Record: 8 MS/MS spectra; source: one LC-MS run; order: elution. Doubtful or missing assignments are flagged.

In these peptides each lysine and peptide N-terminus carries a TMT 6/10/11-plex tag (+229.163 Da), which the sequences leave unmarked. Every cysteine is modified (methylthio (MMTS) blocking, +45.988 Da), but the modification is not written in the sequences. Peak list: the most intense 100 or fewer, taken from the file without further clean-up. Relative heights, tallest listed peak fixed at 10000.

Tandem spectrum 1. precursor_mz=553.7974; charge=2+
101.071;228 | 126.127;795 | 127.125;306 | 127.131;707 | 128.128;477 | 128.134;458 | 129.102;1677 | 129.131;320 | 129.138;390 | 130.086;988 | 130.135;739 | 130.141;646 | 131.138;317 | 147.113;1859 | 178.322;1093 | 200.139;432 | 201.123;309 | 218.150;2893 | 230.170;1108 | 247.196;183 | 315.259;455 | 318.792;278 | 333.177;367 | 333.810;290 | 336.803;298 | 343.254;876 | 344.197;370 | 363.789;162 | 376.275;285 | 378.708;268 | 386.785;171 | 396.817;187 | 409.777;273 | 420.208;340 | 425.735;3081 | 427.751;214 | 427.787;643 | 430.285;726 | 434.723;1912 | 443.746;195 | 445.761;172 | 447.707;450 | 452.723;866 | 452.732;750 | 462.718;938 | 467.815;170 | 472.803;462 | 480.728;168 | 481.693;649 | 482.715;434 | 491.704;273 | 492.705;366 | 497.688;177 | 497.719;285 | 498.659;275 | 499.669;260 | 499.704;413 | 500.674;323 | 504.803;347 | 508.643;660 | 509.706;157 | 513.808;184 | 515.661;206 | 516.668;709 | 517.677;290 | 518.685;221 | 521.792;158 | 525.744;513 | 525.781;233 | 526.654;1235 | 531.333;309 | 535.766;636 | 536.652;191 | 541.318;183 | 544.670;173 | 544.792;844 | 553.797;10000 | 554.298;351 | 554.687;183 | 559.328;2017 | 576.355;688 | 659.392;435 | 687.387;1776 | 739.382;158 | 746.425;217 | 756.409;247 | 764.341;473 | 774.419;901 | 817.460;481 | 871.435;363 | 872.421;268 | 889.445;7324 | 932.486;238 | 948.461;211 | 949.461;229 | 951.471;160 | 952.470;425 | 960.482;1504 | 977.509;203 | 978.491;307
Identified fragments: no ion series assigned
First choice: not identified
Measured neutral mass: 1105.580 Da

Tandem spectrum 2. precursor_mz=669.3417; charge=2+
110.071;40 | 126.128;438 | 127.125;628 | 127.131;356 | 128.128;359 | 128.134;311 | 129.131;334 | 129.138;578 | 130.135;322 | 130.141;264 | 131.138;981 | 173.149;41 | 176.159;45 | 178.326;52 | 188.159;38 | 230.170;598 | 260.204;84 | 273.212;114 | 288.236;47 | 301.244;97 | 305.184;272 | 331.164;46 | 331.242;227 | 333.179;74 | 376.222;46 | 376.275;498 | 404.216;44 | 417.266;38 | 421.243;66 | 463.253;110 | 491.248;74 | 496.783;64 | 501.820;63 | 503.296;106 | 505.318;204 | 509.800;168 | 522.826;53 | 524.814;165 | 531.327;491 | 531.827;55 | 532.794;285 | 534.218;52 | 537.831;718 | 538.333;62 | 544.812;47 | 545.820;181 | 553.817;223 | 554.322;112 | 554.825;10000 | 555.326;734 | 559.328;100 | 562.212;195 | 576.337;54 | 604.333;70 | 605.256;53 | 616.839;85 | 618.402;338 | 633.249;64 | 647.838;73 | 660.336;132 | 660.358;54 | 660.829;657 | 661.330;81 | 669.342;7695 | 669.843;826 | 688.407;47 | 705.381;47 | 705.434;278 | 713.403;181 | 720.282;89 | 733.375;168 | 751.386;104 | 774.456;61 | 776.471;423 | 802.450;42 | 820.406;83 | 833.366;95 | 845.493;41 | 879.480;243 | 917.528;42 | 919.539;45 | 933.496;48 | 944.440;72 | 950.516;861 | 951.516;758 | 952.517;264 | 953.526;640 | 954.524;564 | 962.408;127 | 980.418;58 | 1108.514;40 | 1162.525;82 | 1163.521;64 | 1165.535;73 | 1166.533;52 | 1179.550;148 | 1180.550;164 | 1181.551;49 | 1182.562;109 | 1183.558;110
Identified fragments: no ion series assigned
First choice: unknown
Measured neutral mass: 1336.669 Da

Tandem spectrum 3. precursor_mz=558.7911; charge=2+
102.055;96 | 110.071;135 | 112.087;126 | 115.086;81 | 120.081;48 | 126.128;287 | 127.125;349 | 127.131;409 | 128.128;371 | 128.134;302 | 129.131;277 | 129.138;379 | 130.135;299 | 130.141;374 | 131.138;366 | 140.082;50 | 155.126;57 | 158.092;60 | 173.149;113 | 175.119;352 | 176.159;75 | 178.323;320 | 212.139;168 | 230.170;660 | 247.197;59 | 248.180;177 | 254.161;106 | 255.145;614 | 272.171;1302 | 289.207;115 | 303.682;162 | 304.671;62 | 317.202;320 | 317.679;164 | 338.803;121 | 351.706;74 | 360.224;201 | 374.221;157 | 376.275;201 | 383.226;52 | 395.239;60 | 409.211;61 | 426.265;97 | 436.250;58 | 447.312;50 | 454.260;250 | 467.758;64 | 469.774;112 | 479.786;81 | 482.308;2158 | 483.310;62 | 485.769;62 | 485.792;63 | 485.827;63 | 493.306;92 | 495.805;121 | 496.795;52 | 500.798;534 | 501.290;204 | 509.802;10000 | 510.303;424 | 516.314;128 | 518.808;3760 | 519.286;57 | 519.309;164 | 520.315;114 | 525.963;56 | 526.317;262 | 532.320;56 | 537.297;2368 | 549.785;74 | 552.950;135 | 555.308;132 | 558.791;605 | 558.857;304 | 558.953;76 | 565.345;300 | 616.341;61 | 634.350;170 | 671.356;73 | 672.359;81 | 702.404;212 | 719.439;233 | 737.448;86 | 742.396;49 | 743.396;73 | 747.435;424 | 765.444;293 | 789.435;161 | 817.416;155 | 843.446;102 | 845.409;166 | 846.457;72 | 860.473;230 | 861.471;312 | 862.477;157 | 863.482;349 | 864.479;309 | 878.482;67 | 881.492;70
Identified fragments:
y1 +R	175.119
y2 +P	272.171
y4 +PI	482.308
b1 +S	317.202
b2 +H	454.260
b5 +T(ph)PI	845.409
y1-NH3	158.092
y2-H2O	254.161
y2-NH3	255.145
y5-H3PO4	565.345
y6-H3PO4	702.404
y6-H3PO4++	351.706
b2-H2O	436.250
b3-H3PO4	537.297
b4-H3PO4	634.350
b4-H3PO4++	317.679
b5-H3PO4	747.435
b5-H3PO4++	374.221
a1	289.207
a2	426.265
a5	817.416
p-H3PO4++	509.802
p-H2O++	549.785
p++	558.791
immonium H	110.071
immonium R-NH3	112.087
intact tag	230.170
tag reporter	126.128
tag reporter	127.125
tag reporter	127.131
tag reporter	128.128
tag reporter	128.134
tag reporter	129.131
tag reporter	129.138
tag reporter	130.135
tag reporter	130.141
tag reporter	131.138
y4 M+1	483.310
p-H3PO4++ M+1	510.303
First choice: SHT(ph)PIPR (probable)
Monoisotopic mass: 1115.5691 Da; Backbone bonds with an ion: 5 of 6; Measured neutral mass: 1115.568 Da

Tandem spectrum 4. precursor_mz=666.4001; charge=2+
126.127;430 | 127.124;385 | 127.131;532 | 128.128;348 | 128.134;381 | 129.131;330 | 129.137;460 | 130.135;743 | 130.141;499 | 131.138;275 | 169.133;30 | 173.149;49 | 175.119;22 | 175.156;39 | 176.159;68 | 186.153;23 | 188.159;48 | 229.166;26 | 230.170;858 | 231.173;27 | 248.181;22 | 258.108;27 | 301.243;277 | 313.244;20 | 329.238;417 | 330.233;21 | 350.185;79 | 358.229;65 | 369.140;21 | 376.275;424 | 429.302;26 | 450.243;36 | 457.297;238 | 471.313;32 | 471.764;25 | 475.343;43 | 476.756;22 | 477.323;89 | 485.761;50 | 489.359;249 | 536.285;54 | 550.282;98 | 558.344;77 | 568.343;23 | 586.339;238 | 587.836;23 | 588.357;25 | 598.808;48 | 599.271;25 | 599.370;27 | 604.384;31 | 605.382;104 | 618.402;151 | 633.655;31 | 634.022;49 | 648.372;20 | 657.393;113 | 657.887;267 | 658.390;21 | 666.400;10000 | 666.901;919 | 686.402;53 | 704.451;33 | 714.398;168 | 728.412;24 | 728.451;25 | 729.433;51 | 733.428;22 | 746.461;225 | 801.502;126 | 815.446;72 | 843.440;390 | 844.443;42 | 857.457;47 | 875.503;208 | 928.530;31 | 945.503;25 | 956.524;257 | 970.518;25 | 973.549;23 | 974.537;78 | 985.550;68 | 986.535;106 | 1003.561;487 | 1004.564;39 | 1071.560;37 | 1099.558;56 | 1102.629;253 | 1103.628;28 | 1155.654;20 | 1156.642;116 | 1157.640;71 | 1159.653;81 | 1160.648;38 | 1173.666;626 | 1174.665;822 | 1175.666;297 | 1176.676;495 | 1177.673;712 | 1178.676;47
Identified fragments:
y1 +K	376.275
y2 +L	489.359
y3 +E	618.402
y4 +Q	746.461
y5 +E	875.503
y6 +Q	1003.561
b1 +V	329.238
b2 +Q	457.297
b3 +E	586.339
b4 +Q	714.398
b5 +E	843.440
b6 +L	956.524
y4-H2O	728.451
y4-NH3	729.433
y6-H2O	985.550
y6-NH3	986.535
a1	301.243
a2	429.302
a3	558.344
a4	686.402
a5	815.446
a6	928.530
p-H2O++	657.393
p-NH3++	657.887
p++	666.400
internal QE	258.108
intact tag	230.170
tag reporter	126.127
tag reporter	127.124
tag reporter	127.131
tag reporter	128.128
tag reporter	128.134
tag reporter	129.131
tag reporter	129.137
tag reporter	130.135
tag reporter	130.141
tag reporter	131.138
intact tag M+1	231.173
p-NH3++ M+1	658.390
p++ M+1	666.901
b5 M+1	844.443
y6 M+1	1004.564
First choice: VQEQELK (probable)
Monoisotopic mass: 1330.7862 Da; Backbone bonds with an ion: 6 of 6; Measured neutral mass: 1330.786 Da

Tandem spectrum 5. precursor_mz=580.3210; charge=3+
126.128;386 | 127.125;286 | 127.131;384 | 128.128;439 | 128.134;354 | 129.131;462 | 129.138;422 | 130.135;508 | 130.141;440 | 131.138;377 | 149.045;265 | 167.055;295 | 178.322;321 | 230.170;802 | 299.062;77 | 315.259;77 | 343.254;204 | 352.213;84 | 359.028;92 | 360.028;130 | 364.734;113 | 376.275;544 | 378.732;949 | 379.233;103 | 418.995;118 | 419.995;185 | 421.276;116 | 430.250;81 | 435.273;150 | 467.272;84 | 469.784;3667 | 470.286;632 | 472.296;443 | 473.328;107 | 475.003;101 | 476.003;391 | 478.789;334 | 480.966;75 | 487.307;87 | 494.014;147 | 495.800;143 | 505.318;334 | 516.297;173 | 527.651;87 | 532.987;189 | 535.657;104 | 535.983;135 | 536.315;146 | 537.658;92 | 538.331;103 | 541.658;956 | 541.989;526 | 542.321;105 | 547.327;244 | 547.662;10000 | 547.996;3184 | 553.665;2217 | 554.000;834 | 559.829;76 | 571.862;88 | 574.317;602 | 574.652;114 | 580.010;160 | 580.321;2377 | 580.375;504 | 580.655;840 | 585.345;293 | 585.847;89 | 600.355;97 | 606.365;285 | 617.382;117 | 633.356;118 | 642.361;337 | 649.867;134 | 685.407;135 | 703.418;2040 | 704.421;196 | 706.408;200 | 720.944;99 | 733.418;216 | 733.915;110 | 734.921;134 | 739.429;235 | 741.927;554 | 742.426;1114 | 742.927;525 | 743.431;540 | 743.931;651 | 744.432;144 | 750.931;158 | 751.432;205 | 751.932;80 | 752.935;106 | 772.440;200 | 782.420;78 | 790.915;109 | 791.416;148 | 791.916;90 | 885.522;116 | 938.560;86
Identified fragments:
y1 +K	376.275
y2 +E	505.318
y3 +T	606.365
y4 +P	703.418
y4++	352.213
b1 +L	343.254
b2 +E	472.296
b3 +Q	600.355
b4++ +R	378.732
b5++ +I	435.273
y2-H2O	487.307
y4-H2O	685.407
y5-H3PO4	772.440
y6-H3PO4	885.522
y8-H3PO4++	585.345
y9-H3PO4++	649.867
b4-NH3	739.429
b6-H3PO4	938.560
b6-H3PO4++	469.784
b9-H3PO4++	633.356
a1	315.259
p-H3PO4+++	547.662
p-H2O+++	574.317
p+++	580.321
intact tag	230.170
tag reporter	126.128
tag reporter	127.125
tag reporter	127.131
tag reporter	128.128
tag reporter	128.134
tag reporter	129.131
tag reporter	129.138
tag reporter	130.135
tag reporter	130.141
tag reporter	131.138
b4++ M+1	379.233
b6-H3PO4++ M+1	470.286
p-H3PO4+++ M+1	547.996
p-H2O+++ M+1	574.652
p+++ M+1	580.655
y8-H3PO4++ M+1	585.847
y4 M+1	704.421
First choice: LEQRIS(ph)PTEK (confident)
Monoisotopic mass: 1737.9432 Da; Backbone bonds with an ion: 9 of 9; Measured neutral mass: 1737.941 Da

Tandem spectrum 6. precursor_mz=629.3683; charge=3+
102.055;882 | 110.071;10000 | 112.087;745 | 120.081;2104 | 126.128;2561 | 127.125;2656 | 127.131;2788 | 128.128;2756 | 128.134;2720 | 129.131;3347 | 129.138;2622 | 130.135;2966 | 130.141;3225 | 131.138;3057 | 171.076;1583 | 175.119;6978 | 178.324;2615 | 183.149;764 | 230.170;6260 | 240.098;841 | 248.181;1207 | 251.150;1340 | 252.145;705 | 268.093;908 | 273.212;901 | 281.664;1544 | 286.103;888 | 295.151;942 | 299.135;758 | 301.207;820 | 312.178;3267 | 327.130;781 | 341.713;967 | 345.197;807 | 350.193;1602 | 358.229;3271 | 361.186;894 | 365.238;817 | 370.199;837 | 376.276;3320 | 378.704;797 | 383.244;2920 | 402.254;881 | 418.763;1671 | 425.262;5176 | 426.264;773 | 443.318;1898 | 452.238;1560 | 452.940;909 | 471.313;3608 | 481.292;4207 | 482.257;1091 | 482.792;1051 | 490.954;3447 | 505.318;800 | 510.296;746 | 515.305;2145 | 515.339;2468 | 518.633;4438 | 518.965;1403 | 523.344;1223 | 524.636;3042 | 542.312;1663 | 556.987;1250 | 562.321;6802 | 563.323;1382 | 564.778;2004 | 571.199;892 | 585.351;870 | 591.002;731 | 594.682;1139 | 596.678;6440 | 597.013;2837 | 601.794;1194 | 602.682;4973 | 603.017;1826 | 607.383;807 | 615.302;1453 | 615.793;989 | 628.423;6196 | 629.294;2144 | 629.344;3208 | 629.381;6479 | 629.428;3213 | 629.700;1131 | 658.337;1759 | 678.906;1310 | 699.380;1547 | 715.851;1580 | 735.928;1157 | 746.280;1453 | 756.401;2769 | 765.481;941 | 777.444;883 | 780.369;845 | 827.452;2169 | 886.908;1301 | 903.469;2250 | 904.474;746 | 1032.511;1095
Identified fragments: no ion series assigned
First choice: no peptide assigned
Measured neutral mass: 1885.083 Da

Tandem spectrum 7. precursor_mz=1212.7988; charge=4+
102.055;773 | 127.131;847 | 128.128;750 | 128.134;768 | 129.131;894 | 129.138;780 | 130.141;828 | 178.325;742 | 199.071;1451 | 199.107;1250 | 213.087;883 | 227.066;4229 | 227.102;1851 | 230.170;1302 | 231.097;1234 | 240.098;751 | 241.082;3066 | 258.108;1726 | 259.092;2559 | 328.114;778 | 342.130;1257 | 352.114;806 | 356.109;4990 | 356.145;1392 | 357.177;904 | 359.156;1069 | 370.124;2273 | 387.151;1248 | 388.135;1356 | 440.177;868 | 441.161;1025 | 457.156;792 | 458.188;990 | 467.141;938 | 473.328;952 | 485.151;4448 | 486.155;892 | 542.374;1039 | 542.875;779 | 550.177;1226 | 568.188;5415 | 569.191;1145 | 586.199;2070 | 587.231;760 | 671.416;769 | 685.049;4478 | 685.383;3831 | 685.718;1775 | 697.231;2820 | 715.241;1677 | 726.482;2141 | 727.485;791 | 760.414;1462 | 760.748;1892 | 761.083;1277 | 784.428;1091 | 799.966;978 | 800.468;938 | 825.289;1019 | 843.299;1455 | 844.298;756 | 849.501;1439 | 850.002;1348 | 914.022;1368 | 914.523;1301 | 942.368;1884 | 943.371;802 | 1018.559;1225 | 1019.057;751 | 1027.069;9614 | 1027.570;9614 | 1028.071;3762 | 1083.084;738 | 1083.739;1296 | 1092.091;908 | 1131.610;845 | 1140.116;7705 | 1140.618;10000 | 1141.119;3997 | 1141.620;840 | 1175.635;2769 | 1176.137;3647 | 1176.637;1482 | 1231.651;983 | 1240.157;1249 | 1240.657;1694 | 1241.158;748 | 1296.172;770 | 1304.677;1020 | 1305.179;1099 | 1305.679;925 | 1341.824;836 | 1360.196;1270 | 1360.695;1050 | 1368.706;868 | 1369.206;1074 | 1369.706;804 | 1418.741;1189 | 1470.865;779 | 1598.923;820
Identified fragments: no ion series assigned
First choice: no peptide assigned
Measured neutral mass: 4847.166 Da

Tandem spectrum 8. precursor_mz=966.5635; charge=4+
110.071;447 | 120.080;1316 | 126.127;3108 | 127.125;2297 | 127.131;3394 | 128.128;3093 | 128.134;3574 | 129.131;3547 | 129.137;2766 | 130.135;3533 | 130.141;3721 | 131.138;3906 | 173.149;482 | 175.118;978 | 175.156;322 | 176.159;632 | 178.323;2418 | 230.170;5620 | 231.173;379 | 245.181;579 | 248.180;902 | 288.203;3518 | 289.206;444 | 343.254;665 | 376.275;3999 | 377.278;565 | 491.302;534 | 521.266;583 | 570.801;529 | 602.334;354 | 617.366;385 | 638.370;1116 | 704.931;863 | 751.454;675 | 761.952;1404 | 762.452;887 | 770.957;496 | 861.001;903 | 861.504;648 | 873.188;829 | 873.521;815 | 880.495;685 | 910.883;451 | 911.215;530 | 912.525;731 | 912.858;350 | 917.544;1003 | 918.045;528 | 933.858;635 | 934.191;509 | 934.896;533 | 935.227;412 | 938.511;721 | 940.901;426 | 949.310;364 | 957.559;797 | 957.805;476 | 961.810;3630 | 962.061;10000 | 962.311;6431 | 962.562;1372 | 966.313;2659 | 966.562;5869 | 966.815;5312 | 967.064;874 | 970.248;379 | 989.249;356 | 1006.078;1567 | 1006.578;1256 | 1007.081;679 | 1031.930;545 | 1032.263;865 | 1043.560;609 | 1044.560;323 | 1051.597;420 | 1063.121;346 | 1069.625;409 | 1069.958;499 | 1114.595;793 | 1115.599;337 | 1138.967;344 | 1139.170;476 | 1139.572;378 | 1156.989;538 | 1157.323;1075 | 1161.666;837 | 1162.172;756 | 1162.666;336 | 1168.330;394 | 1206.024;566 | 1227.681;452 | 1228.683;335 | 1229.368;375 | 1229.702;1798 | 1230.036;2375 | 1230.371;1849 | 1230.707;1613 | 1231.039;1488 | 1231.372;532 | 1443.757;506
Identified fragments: no ion series assigned
First choice: unknown
Measured neutral mass: 3862.225 Da

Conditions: The sample comes from Mus musculus. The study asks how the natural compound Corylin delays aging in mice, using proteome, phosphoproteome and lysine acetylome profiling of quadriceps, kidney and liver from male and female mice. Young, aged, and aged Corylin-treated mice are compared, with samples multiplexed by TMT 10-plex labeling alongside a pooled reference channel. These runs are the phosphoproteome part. Conditions of this sample: strain: C57BL/6J; material: quadriceps muscle; extract: TiO2 phosphopeptide enrichment (acetyl-lysine flow-through); sex: female; mixed groups: young, aged, aged + Corylin, pooled reference. Digestion protease: trypsin. Recorded on Orbitrap Fusion Lumos.